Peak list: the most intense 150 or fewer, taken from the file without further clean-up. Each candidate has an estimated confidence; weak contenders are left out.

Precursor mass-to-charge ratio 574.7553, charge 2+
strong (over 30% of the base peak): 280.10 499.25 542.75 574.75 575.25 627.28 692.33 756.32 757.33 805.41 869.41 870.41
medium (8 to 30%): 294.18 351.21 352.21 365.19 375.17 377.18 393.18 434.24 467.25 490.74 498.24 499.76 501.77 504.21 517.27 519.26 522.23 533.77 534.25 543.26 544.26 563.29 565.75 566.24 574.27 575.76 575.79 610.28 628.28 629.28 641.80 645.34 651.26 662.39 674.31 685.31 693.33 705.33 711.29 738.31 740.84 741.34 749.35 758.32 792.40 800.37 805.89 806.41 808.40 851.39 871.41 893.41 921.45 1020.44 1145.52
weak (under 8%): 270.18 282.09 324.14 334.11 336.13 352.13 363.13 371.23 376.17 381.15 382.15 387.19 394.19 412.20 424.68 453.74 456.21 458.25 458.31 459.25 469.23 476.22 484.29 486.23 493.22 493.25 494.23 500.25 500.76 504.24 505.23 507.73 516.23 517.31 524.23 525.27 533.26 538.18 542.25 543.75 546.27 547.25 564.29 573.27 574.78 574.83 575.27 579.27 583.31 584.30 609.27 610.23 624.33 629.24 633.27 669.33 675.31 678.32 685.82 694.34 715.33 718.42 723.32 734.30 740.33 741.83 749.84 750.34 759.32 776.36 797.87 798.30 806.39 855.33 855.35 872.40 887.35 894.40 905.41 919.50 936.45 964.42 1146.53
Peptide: C[Trioxidation]KLEEM[Oxidation]GFK [90%]
Formula: C47H77N11O18S2
Calculated mass: 1147.4889 Da
Bond coverage: 7 of 8
Assigned peaks: 280.10: b(2)+, 294.18: y(2)+, 334.11: internal-EM[Oxidation]G, 351.21: y(3)+, 352.13: internal-M[Oxidation]GF, 365.19: a(3)+, 371.23: internal-KLE, 375.17: b(3)-H2O+, 393.18: b(3)+, 434.24: y(4)-CH4SO+, 467.25: y(8)-CH4SO++, 490.74: y(8)-NH3++, 494.23: a(4)+, 498.24: y(4)+, 499.25: y(8)++, 499.76: y(8)++ isotope, 504.21: b(4)-H2O+, 522.23: b(4)+, 542.75: prec-CH4SO++, 543.26: prec-CH4SO++ isotope, 565.75: prec-H2O++, 566.24: prec-NH3++, 574.75: prec++, 575.25: prec++ isotope, 575.76: prec++ 2nd isotope, 609.27: y(5)-H2O+, 627.28: y(5)+, 633.27: b(5)-H2O+, 651.26: b(5)+, 692.33: y(6)-CH4SO+, 693.33: y(6)-CH4SO+ isotope, 694.34: y(6)-CH4SO+ 2nd isotope, 734.30: b(6)-CH4SO+, 738.31: y(6)-H2O+, 756.32: y(6)+, 757.33: y(6)+ isotope, 798.30: b(6)+, 805.41: y(7)-CH4SO+, 806.41: y(7)-CH4SO+ isotope, 851.39: y(7)-H2O+, 855.33: b(7)+, 869.41: y(7)+, 870.41: y(7)+ isotope, 871.41: y(7)+ 2nd isotope

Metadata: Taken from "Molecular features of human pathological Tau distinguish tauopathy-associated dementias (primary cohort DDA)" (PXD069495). The biological source of the sample is Homo sapiens. Recorded for this sample: material: cerebral cortex; clinical group: chronic traumatic encephalopathy; extract: sarkosyl-insoluble fraction. For digestion, trypsin was used. Data were collected on timsTOF Pro.